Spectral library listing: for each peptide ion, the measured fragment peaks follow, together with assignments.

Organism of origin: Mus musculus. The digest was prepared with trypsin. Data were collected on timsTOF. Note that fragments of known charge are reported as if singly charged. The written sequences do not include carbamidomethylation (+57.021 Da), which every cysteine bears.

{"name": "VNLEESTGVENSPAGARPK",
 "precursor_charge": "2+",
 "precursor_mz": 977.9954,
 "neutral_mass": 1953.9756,
 "ions": [[136.076,1],[138.055,2],[147.113,2,"y1"],[152.057,4],[169.097,2,"int. PA"],[175.119,1],[186.124,2,"a2"],[197.092,2,"b2-17"],[200.139,2,"int. NL-28"],[204.087,2],[214.119,27,"b2"],[215.140,1,"int. LE-28"],[226.119,1,"int. PAG"],[228.134,5,"int. NL"],[241.082,1,"int. EE-18"],[243.134,5,"int. LE"],[244.165,6,"y2"],[245.077,1],[259.092,3,"int. EE"],[282.181,2],[327.203,12,"b3"],[343.160,1,"int. VEN"],[357.177,3,"int. NLE"],[372.177,4,"int. LEE"],[400.268,3,"y3"],[411.225,3],[428.253,2,"a4"],[439.221,2,"b4-17"],[456.247,5,"b4"],[464.251,3],[469.195,1],[471.304,1,"y4"],[486.220,5,"int. NLEE"],[528.325,4,"y5"],[585.288,4,"b5"],[604.230,2],[609.285,1],[654.313,1,"b6-18"],[696.414,18,"y7"],[755.358,1,"b7-18"],[783.454,9,"y8"],[812.383,2,"b8-18"],[830.390,2,"b8"],[880.458,1,"y9-17"],[897.492,12,"y9"],[929.475,2],[1009.516,3,"y10-17"],[1026.533,26,"y10"],[1125.604,7,"y11"],[1182.625,27,"y12"],[1283.671,17,"y13"],[1353.687,2,"y14-17"],[1370.703,29,"y14"],[1481.745,3,"y15-18"],[1499.750,24,"y15"],[1628.790,15,"y16"],[1711.825,2,"b17"],[1741.870,10,"y17"],[1741.888,1],[1855.918,6,"y18"],[1866.899,2],[1918.962,5],[1936.967,13],[1954.983,100,"p"]]}
Match confidence: 99%

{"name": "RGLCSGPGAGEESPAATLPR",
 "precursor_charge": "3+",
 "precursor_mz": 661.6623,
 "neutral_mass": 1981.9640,
 "ions": [[141.102,9,"int. PA-28"],[143.118,10],[147.076,13],[147.113,13],[152.057,14],[157.134,24],[159.076,11,"int. GE-28"],[159.092,7],[169.097,7,"int. PA"],[173.128,8],[175.119,11,"y1"],[185.092,7,"int. SP"],[185.129,14],[187.072,15,"int. GE"],[189.087,10,"int. ES-28"],[197.165,10],[199.072,8,"int. ES-18"],[201.124,11],[213.160,8],[215.139,8,"int. TL"],[217.082,19,"int. ES"],[240.134,7,"int. PAA"],[249.160,8],[258.108,12,"int. AGE"],[260.197,7],[263.139,22],[272.172,15,"y2"],[277.155,8],[304.164,12],[403.234,8],[448.150,8],[486.306,14,"y4"],[557.343,20,"y5"],[574.279,8,"b5"],[628.380,17,"y6"],[631.299,24,"b6"],[725.431,100,"y7"],[785.374,31,"b8"],[802.456,7],[812.465,32,"y8"],[828.415,12,"a9"],[856.410,37,"b9"],[864.315,7],[864.493,9],[883.419,8],[883.444,7],[913.432,23,"b10"],[929.514,7],[941.505,11,"y9"],[963.482,12],[977.364,18],[980.500,26],[1030.569,13],[1042.475,22,"b11"],[1058.514,8],[1095.610,12],[1127.567,8,"y11"],[1171.520,11,"b12"],[1195.564,10],[1216.672,8],[1218.544,37],[1258.546,12,"b13"],[1305.653,12],[1323.657,58]]}
Match confidence: 99%

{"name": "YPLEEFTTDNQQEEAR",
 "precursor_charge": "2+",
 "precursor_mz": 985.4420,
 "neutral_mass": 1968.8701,
 "ions": [[136.061,8],[136.075,35,"immonium Y"],[138.055,14],[147.113,6],[152.057,9],[159.091,13],[175.119,21,"y1"],[183.149,31,"int. PL-28"],[204.085,10],[211.144,27,"int. PL"],[226.118,12],[233.128,40,"a2"],[243.133,11,"int. LE"],[246.156,21,"y2"],[259.092,7,"int. EE"],[261.123,60,"b2"],[284.124,7],[301.151,22],[333.177,11],[340.187,42,"int. PLE"],[356.195,8,"b3-18"],[374.202,36],[404.213,14],[417.190,10],[435.203,8],[469.229,32,"int. PLEE"],[471.204,5],[475.254,13,"a4"],[503.246,50,"b4"],[551.282,16],[570.282,7],[588.305,8],[604.298,14,"a5"],[616.297,17,"int. PLEEF"],[632.294,41,"b5"],[699.338,7],[717.348,5,"int. PLEEFT"],[737.360,11],[751.367,12,"a6"],[760.360,12,"y6"],[779.357,14,"b6"],[874.399,54,"y7"],[922.420,12],[929.038,6],[967.465,6],[976.448,14],[976.930,10,"p-17^2"],[978.038,6],[989.427,35,"y8"],[993.468,7],[1090.474,62,"y9"],[1096.490,7,"b9"],[1173.514,8,"y10-18"],[1191.522,100,"y10"],[1338.593,97,"b11"],[1449.625,6,"b12-17"],[1450.609,6,"y12-17"],[1467.633,76,"y12"],[1578.662,15,"b13-17"],[1596.677,72,"y13"],[1699.739,8],[1709.760,47,"y14"],[1789.796,14,"y15-17"],[1806.815,23,"y15"]]}
Match confidence: 99%

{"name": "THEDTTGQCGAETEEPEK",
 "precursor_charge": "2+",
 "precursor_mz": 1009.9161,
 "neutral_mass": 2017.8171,
 "ions": [[147.113,6,"y1"],[166.062,2],[167.093,2],[168.066,1],[175.119,2],[195.088,8],[204.087,3],[222.088,3],[227.103,3],[239.114,27,"b2"],[276.155,2,"y2"],[324.128,2],[368.156,11,"b3"],[373.208,24,"y3"],[480.283,11],[483.187,5,"b4"],[484.238,2,"y4-18"],[488.315,2],[498.339,5],[502.251,5,"y4"],[519.171,1],[564.280,2],[584.229,1,"b5"],[632.242,2],[667.271,2,"b6-18"],[685.281,2,"b6"],[709.391,1],[732.345,2,"y6"],[746.441,6],[766.854,2],[778.334,3],[791.415,2],[846.422,1],[852.357,1,"b8-18"],[853.371,10],[870.361,2,"b8"],[880.418,1],[904.466,5],[929.479,2],[949.451,1],[959.910,2],[973.467,2],[989.442,5,"y9"],[991.450,30],[1001.403,3,"p-17^2"],[1002.560,9],[1038.470,1],[1149.475,3,"y10"],[1150.493,1],[1158.456,1,"b11"],[1287.496,2,"b12"],[1309.555,1],[1334.554,9,"y12"],[1433.754,5],[1435.607,2,"y13"],[1517.559,2,"b14"],[1518.608,2],[1536.632,3,"y14"],[1646.627,10,"b15"],[1651.661,3,"y15"],[1780.745,11,"y16"],[1781.722,5],[1808.831,4],[2017.946,100]]}
Match confidence: 99%